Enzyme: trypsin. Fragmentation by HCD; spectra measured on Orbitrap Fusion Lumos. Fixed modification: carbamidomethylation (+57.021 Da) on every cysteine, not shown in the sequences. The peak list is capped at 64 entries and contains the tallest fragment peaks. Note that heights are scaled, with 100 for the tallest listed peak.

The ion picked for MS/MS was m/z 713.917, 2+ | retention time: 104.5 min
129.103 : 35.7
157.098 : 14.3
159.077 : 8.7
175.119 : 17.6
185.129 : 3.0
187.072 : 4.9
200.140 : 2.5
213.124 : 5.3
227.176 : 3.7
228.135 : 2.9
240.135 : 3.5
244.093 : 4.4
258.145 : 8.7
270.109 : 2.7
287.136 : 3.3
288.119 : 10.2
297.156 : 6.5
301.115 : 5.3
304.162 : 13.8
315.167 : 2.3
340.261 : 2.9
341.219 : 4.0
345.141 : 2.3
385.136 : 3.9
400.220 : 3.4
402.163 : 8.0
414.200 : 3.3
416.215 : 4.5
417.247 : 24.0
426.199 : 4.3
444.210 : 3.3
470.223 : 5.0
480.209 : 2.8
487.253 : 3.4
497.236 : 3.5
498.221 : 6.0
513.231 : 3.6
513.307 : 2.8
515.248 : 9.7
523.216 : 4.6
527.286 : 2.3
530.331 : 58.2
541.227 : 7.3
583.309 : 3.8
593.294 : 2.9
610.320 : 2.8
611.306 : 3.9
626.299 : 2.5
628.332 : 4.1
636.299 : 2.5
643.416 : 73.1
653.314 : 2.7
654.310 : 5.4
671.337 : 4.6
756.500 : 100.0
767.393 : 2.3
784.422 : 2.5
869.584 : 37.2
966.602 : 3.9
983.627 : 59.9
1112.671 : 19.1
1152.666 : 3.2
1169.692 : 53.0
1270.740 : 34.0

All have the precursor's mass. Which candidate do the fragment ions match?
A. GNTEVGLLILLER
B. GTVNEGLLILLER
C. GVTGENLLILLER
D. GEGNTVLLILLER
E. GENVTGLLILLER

The answer is C. b and y ions matched in the spectrum: 10 for A, 12 for B, 17 for C, 11 for D and 11 for E.

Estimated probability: 99%
Ions assigned:
mz,ion
129.103,a2
157.098,b2
159.077,internal TG
175.119,y1
187.072,internal GE
200.140,internal NL-CO
227.176,internal LL
228.135,internal NL
240.135,b3-H2O
244.093,internal EN
258.145,b3
270.109,internal TGE-H2O
287.136,y2-NH3
288.119,internal TGE
297.156,b4-H2O
301.115,internal GEN
304.162,y2
315.167,b4
340.261,internal LLI
341.219,internal NLL
400.220,y3-NH3
402.163,internal TGEN
414.200,internal GENL
416.215,a5
417.247,y3
426.199,b5-H2O
444.210,b5
513.307,y4-NH3
530.331,y4
541.227,b6-NH3
643.416,y5
654.310,b7-NH3
671.337,b7
756.500,y6
767.393,b8-NH3
784.422,b8
869.584,y7
966.602,y8-NH3
983.627,y8
1112.671,y9
1152.666,y10-NH3
1169.692,y10
1270.740,y11